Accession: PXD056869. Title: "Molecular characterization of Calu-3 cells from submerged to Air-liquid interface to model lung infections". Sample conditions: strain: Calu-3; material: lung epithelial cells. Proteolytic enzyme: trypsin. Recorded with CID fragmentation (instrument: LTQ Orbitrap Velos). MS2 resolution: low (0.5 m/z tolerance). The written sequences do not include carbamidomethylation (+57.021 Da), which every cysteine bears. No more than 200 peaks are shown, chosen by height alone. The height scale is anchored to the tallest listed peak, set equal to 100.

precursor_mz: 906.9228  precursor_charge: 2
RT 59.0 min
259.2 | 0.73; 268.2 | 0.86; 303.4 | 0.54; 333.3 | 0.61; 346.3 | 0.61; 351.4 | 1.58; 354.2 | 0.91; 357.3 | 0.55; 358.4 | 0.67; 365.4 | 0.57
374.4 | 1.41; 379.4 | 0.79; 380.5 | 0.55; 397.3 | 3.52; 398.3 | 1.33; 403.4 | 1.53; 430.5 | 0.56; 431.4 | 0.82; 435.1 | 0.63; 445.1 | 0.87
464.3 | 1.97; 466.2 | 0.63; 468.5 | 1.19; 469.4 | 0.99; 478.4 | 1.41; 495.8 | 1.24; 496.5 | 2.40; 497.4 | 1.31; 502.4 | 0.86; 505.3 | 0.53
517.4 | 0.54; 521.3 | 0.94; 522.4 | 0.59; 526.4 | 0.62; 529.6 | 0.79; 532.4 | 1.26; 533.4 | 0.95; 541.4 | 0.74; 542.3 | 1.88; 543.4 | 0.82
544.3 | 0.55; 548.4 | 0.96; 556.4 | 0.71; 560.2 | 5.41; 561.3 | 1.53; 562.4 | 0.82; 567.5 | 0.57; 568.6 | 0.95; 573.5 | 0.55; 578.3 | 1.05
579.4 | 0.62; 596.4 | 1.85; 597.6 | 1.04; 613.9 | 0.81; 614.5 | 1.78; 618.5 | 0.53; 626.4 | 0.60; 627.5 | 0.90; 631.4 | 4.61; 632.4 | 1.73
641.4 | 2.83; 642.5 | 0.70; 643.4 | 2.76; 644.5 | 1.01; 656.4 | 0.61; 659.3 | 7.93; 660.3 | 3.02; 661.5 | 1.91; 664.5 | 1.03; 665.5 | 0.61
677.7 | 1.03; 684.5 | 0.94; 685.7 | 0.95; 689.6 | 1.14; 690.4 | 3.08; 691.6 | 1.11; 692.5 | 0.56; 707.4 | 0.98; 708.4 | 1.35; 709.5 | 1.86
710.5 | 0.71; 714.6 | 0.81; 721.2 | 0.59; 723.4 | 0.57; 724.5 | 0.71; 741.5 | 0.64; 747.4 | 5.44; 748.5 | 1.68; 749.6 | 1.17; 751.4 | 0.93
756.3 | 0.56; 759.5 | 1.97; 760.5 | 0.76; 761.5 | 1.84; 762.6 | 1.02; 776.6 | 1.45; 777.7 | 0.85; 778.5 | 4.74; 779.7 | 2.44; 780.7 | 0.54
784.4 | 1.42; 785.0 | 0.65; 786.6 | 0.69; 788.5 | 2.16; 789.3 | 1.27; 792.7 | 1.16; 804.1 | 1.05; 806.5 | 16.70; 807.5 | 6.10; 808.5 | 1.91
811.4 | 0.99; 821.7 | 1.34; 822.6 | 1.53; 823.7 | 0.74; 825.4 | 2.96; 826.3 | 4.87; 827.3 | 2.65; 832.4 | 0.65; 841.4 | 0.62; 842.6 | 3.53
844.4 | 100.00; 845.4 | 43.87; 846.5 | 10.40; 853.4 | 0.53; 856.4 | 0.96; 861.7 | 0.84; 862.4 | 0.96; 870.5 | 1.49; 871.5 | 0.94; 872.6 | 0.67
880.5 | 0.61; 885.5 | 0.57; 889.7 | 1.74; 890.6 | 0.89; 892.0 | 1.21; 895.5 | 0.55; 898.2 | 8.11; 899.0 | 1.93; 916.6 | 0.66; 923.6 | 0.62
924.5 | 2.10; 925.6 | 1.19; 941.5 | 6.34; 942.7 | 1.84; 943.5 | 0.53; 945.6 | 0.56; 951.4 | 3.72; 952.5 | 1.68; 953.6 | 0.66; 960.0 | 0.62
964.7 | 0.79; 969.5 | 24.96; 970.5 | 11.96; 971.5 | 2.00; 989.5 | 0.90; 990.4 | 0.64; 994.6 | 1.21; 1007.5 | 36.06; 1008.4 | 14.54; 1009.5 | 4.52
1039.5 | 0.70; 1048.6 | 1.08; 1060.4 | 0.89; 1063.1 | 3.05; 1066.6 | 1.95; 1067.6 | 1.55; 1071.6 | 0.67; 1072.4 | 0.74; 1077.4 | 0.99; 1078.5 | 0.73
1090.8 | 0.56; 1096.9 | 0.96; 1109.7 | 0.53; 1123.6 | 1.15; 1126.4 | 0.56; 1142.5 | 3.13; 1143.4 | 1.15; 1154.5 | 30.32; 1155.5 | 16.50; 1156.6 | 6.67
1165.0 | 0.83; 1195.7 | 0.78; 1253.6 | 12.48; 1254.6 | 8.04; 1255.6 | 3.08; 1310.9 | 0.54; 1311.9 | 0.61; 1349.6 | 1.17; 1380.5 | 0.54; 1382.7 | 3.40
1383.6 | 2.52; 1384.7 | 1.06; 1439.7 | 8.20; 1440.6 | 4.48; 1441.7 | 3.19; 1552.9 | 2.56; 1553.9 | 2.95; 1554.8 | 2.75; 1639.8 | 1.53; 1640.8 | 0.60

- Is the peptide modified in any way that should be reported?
  No modifications to list.

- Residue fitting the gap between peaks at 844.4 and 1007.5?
  For a gap of 163.1, the match is tyrosine (Y), with residue mass 163.1.

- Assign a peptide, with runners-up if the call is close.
  YPLGEVFYPGPECER
Estimated confidence: high
Alternatives: none in contention

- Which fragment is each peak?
  y5 = 690.4; y6 = 747.4; y7 = 844.4; y8 = 1007.5; y9 = 1154.5; y10 = 1253.6; y11 = 1382.7; y12 = 1439.7; y13 = 1552.9; y14^2 = 825.4; b5 = 560.2; b6 = 659.3; b7 = 806.5; b8 = 969.5; b6-H2O = 641.4; b7-H2O = 788.5; b8-H2O = 951.4; a6 = 631.4; a7 = 778.5; a8 = 941.5; precursor-H2O^2 = 898.2; b5 iso1 = 561.3; b6-H2O iso1 = 642.5; b6 iso1 = 660.3; y6 iso1 = 748.5; b7 iso1 = 807.5; y7 iso1 = 845.4; b8-H2O iso1 = 952.5; b8 iso1 = 970.5; y8 iso1 = 1008.4; y9 iso1 = 1155.5; y10 iso1 = 1254.6; y11 iso1 = 1383.6; y12 iso1 = 1440.6; y13 iso1 = 1553.9

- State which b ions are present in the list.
  b5, b6, b7 and b8.